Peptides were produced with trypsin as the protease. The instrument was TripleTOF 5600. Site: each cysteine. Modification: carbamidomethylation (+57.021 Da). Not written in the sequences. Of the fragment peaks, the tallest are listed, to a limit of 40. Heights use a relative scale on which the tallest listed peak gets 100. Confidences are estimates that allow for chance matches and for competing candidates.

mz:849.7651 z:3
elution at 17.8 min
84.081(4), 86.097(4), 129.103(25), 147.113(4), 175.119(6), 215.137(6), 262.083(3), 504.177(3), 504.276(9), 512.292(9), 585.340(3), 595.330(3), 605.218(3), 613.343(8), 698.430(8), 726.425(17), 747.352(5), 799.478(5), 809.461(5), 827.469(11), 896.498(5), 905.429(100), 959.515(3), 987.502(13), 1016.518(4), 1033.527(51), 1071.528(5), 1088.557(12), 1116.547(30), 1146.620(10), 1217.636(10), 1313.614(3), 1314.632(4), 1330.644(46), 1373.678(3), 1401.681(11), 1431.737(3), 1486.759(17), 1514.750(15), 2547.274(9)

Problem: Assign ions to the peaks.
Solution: 175.119 is y1 +R; 504.276 is y4 +SLE; 747.352 is y6 +NE; 905.429 is y8 +GT; 1033.527 is y9 +K; 1146.620 is y10 +L; 1217.636 is y11 +A; 1431.737 is y13 +VD; 512.292 is b4; 613.343 is b5 +T; 726.425 is b6 +L; 827.469 is b7 +T; 987.502 is b8 +C; 1116.547 is b9 +E; 1330.644 is b11 +VD; 1401.681 is b12 +A; 1514.750 is b13 +L; 595.330 is b5-H2O; 809.461 is b7-H2O; 1313.614 is b11-NH3; 698.430 is a6; 799.478 is a7; 1373.678 is a12; 1486.759 is a13; 2547.274 is precursor; 215.137 is int(TL); 262.083 is int(TC); 504.177 is int(CEVD); 84.081 is imm(K-NH3); 86.097 is imm(L/I)

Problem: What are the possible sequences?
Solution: RQVQTLTCEVDALKGTNESLER
Assignment confidence: high, 99%